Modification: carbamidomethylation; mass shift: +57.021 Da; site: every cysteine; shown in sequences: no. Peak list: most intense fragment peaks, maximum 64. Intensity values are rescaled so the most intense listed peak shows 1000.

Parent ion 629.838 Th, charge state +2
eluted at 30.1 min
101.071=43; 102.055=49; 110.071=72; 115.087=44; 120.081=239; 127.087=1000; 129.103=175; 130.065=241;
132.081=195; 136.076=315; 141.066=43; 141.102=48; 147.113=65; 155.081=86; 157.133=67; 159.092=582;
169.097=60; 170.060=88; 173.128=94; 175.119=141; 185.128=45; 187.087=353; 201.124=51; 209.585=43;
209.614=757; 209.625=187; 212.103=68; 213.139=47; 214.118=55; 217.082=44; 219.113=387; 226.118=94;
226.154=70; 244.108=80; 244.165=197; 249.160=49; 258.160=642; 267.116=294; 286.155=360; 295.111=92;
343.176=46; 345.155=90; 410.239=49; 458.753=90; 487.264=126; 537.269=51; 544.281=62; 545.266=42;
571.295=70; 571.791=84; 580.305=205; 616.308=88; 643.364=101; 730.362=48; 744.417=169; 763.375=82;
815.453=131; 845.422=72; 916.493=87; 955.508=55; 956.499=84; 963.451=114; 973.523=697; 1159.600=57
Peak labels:
mz,ion
147.113,y1
244.165,y2
643.364,y5
744.417,y6
815.453,y7
916.493,y8
458.753,y8^2
973.523,y9
487.264,y9^2
1159.600,y10
580.305,y10^2
286.155,b2
343.176,b3
616.308,b6
129.103,y1-H2O
226.154,y2-H2O
955.508,y9-H2O
956.499,y9-NH3
571.295,y10-H2O^2
571.791,y10-NH3^2
258.160,a2
345.155,int. WGT
159.092,imm(W)
Ranked matches: {"VWGTATGRWPK": "99%"}
Modifications: none | Theoretical neutral mass: 1257.6618 Da | Measured neutral mass: 1257.661 Da | Order not shown by the fragments: G7-W9

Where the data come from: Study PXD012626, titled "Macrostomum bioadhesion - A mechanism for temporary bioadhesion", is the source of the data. The specimen is from Macrostomum lignano. Conditions of this sample: strain: DV1. Protease for the digest: trypsin. Fragment spectra were generated by HCD and measured on Q Exactive.